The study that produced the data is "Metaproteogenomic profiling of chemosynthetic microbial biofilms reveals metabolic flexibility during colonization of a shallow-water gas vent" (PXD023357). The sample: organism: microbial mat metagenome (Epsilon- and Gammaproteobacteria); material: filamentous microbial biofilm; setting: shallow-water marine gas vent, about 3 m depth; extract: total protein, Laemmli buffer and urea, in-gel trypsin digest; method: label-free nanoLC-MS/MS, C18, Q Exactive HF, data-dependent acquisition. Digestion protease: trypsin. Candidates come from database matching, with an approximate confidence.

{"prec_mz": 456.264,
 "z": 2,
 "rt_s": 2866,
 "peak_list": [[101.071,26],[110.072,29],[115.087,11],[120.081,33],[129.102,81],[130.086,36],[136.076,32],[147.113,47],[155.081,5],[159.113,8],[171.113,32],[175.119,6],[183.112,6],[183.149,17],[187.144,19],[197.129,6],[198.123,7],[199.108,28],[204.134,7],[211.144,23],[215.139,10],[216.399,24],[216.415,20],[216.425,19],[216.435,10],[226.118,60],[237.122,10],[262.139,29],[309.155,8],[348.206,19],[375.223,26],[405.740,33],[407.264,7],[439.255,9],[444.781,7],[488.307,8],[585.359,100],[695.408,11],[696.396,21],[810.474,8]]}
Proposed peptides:
1. TPQPIIDK | very high
Modified residues: none | Monoisotopic mass: 910.5124 Da | Share of listed intensity explained: 70% | Backbone bonds with an ion: 7 of 7 | Residues the ladder does not order: none
Fragment annotation: 101.071: Imm-Q, 129.102: y1-H2O, 130.086: y1-NH3, 147.113: y1, 171.113: a2, 183.149: internal PI-CO, 198.123: internal PQ-CO, 199.108: b2, 211.144: internal PI, 226.118: internal PQ, 262.139: y2, 309.155: b3-H2O, 348.206: y6-H2O++, 375.223: y3, 405.740: y7++, 439.255: internal PIID, 488.307: y4, 585.359: y5, 695.408: y6-H2O, 696.396: y6-NH3, 810.474: y7